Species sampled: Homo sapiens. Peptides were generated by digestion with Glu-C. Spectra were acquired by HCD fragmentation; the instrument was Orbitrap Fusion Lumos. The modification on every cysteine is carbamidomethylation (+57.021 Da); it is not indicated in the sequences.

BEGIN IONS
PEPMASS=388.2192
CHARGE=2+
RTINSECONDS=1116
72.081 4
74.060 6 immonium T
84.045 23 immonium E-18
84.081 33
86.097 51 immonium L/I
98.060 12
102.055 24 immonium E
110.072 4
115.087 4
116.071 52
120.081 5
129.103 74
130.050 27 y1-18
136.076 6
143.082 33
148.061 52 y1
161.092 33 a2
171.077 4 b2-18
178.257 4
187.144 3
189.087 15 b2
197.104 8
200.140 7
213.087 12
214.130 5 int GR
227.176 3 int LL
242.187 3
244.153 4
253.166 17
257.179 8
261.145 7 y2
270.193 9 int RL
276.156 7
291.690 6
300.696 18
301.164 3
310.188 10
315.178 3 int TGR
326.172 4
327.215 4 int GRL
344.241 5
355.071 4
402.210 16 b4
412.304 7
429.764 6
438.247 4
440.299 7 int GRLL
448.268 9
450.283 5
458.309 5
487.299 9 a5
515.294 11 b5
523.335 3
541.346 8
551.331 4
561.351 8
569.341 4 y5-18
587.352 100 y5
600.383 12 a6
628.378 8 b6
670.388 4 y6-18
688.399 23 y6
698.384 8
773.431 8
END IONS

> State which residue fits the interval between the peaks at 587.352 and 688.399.
The spacing comes out at 101.047. That corresponds to threonine (T), residue mass 101.048.

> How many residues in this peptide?
7 residues in total.

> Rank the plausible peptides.
STGRLLE (99%)

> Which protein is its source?
Dimethyladenosine transferase 1, mitochondrial (TFB1M, Q8WVM0), residues 276 to 282 (shared; other genes: 1).